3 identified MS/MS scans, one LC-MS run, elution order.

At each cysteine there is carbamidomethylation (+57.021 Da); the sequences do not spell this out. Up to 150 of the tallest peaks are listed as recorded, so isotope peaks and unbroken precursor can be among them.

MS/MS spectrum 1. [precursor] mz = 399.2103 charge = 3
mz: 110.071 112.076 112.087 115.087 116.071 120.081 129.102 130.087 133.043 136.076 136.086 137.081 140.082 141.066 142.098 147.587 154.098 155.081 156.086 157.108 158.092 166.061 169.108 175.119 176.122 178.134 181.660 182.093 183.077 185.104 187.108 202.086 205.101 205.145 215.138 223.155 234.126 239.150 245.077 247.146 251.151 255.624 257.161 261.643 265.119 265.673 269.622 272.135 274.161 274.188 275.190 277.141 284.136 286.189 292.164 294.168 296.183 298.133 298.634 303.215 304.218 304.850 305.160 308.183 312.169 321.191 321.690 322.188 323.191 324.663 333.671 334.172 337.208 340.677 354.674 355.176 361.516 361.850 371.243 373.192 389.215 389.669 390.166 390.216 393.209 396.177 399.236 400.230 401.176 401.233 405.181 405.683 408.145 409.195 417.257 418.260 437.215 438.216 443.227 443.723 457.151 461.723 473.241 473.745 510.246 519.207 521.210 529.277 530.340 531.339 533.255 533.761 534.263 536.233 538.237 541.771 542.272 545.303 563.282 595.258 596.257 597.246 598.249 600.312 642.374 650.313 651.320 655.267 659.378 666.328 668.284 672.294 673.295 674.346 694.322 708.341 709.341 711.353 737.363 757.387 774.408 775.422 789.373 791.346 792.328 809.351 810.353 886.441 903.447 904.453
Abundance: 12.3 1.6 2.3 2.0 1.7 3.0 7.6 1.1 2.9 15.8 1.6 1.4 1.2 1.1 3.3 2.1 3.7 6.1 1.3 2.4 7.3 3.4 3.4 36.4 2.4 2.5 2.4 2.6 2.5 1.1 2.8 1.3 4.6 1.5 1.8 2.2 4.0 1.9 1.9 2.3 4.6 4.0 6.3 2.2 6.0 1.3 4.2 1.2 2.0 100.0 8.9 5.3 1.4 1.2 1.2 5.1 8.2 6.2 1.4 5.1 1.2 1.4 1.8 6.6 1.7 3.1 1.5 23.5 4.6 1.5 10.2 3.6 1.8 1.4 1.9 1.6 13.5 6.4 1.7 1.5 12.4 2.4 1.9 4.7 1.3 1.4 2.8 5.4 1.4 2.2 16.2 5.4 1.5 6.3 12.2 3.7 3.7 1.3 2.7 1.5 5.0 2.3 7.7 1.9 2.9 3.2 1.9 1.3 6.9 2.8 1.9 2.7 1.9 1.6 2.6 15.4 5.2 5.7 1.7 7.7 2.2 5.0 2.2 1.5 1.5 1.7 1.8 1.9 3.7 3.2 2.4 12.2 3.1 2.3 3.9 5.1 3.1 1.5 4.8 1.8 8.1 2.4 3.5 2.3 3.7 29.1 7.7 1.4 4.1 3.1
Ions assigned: 110.071 (imm H), 112.087 (imm R-NH3), 157.108 (y1-H2O), 158.092 (y1-NH3), 175.119 (y1), 176.122 (y1 13C), 223.155 (a2), 251.151 (b2), 257.161 (y2-NH3), 261.643 (b4^2), 274.188 (y2), 275.190 (y2 13C), 354.674 (b6^2), 355.176 (b6^2 13C), 361.516 (y9^3), 361.850 (y9^3 13C), 389.215 (y3), 390.216 (y3 13C), 393.209 (p-H2O^3), 401.176 (int RDE), 409.195 (int HRD), 461.723 (b8^2), 473.241 (y8^2), 473.745 (y8^2 13C), 533.255 (y9-NH3^2), 538.237 (int HRDE), 541.771 (y9^2), 542.272 (y9^2 13C), 545.303 (y5), 651.320 (b5), 674.346 (y6), 708.341 (b6), 709.341 (b6 13C), 789.373 (y7)
Candidate peptides:
1) LHRDEGVDVR (prob. 99%)
Mods: none; Bonds covered: 9 of 9; Organism: Mycobacterium tuberculosis; Measured neutral mass: 1194.609 Da; Residues whose order the peaks leave open: none
Probably co-isolated: KYEDEINKR (3+, m/z 398.88): 292.164 (b2), 303.215 (y2), 417.257 (y3), 530.340 (y4), 536.233 (b4), 774.408 (y6)

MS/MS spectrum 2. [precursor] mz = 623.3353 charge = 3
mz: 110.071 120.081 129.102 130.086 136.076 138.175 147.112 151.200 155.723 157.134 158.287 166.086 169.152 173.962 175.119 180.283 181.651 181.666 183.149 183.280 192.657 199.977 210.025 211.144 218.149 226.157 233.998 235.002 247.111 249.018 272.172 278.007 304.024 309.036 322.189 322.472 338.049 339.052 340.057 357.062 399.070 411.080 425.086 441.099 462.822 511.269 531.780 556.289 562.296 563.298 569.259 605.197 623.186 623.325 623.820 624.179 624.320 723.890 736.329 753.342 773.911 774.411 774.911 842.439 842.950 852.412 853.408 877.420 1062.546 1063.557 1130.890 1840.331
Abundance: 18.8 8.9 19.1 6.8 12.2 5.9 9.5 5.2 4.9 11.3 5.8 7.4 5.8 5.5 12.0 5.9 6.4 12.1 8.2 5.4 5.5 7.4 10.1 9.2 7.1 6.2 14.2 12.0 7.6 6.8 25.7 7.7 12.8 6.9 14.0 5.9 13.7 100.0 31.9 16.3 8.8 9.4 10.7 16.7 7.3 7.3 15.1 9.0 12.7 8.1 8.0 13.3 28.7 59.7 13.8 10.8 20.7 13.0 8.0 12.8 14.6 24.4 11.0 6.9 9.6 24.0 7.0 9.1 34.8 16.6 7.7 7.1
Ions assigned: 110.071 (imm H), 129.102 (y1-H2O), 130.086 (y1-NH3), 136.076 (imm Y), 147.112 (y1), 157.134 (a2), 218.149 (y2), 322.189 (b3), 531.780 (y9^2), 753.342 (y6), 773.911 (y14^2), 774.411 (y14^2 13C), 774.911 (y14^2 13C2), 842.439 (y15^2), 852.412 (y7), 853.408 (y7 13C), 1062.546 (y9), 1063.557 (y9 13C)
Candidate peptides:
1) ALHTTGPKPLVQDEYAK (prob. 90%)
Mods: none; Bonds covered: 7 of 16; Organism: Mycobacterium tuberculosis; Measured neutral mass: 1866.984 Da; Residues whose order the peaks leave open: A1-L2, T4-K8, P9-L10, Q12-Y15

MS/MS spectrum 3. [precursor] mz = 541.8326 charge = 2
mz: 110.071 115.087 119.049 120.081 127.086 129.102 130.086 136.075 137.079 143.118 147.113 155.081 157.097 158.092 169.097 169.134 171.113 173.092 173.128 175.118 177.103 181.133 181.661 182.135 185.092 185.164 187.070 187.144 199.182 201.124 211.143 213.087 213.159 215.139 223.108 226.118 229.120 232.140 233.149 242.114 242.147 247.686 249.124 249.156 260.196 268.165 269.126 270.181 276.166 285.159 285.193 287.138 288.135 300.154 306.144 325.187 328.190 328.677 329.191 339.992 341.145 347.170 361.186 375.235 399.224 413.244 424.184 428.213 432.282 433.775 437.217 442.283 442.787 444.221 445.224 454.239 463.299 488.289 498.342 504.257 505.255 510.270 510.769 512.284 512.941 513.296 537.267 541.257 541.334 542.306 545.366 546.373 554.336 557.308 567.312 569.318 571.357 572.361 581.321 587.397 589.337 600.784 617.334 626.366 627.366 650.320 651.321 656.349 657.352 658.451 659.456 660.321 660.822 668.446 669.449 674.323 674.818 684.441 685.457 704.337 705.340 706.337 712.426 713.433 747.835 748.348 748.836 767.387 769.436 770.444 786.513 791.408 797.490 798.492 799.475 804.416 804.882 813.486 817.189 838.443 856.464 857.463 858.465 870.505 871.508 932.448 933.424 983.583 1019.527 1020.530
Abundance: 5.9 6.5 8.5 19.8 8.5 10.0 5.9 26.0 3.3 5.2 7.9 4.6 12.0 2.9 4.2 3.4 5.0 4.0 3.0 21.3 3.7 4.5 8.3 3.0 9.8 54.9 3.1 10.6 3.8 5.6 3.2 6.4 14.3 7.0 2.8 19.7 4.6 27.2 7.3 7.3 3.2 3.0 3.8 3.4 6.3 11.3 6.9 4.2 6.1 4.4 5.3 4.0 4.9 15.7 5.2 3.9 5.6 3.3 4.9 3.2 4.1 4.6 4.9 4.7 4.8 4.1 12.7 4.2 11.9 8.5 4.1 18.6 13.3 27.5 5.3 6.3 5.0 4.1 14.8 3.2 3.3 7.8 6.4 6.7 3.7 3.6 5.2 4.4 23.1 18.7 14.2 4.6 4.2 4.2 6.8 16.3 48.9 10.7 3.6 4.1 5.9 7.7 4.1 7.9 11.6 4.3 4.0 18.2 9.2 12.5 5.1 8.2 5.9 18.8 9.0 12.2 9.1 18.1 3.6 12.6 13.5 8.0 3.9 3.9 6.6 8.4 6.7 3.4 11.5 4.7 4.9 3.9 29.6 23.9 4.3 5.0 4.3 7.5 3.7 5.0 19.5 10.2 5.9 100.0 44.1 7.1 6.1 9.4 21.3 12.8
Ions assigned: 158.092 (y1-NH3), 175.118 (y1), 185.164 (a2), 213.159 (b2), 270.181 (b3), 300.154 (int LGE), 399.224 (b4), 571.357 (y5), 572.361 (y5 13C), 684.441 (y6), 813.486 (y7), 870.505 (y8), 871.508 (y8 13C), 983.583 (y9)
Candidate peptides:
1) VLGELPLSVR (prob. 99%)
Mods: none; Bonds covered: 6 of 9; Organism: Mycobacterium tuberculosis; Measured neutral mass: 1081.651 Da; Residues whose order the peaks leave open: P6-V9

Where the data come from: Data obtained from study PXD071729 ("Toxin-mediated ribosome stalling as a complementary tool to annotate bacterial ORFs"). Organism: Mycobacterium tuberculosis H37Rv. Digestion was done with trypsin. Spectra were acquired on Orbitrap Eclipse.